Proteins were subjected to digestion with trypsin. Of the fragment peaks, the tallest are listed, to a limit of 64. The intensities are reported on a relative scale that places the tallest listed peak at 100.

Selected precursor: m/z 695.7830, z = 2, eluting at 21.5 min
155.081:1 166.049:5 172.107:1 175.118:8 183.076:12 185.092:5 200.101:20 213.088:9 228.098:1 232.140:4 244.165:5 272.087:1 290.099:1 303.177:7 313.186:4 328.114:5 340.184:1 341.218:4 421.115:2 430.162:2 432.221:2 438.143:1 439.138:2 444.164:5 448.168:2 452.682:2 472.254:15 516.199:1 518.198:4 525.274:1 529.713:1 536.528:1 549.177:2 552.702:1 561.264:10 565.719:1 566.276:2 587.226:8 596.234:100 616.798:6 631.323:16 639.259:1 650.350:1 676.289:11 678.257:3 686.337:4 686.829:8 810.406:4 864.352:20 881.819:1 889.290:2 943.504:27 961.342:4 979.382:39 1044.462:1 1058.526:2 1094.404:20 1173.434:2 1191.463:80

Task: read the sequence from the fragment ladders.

A neutral mass of 1389.551 Da follows from the precursor at m/z 695.7830 with charge 2+.

y ladder from the C-terminus, baseline water + proton = 19.018:
y1 175.118: +156.100 = R
y2 303.177: +128.059 = Q
y3 432.221: +129.044 = E
y4 561.264: +129.043 = E
y5 676.289: +115.025 = D
y7 864.352: +188.063 = a gap that could be G + M, or S + T
y8 979.382: +115.030 = possibly D
y9 1094.404: +115.022 = D
y10 1191.463: +97.059 = P
Between the last y ion and the whole peptide (MH+): 199.10 = a gap that could be A + Q

Together the steps give [199.10 Da]PD[115.030 Da][188.063 Da]DEEQR, with each open stretch written as its mass.

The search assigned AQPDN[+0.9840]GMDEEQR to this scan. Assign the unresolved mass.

Gap 199.10 -> AQ (199.096)
Gap 115.030 -> N[+0.9840] (115.027)
Gap 188.063 -> GM (188.062)
Calculated mass 1389.547 Da; observed 1389.551 Da.

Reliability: secure, 99%
Fragment matches: 175.12 y1, 303.18 y2, 432.22 y3, 561.26 y4, 676.29 y5, 864.35 y7, 979.38 y8, 1094.40 y9, 1191.46 y10, 596.23 y10 2+, 200.10 b2, 1173.43 y10-H2O, 587.23 y10-H2O 2+, 183.08 b2-NH3, 172.11 a2, 185.09 int. PD-CO, 213.09 int. PD, 328.11 int. PDN[+0.9840]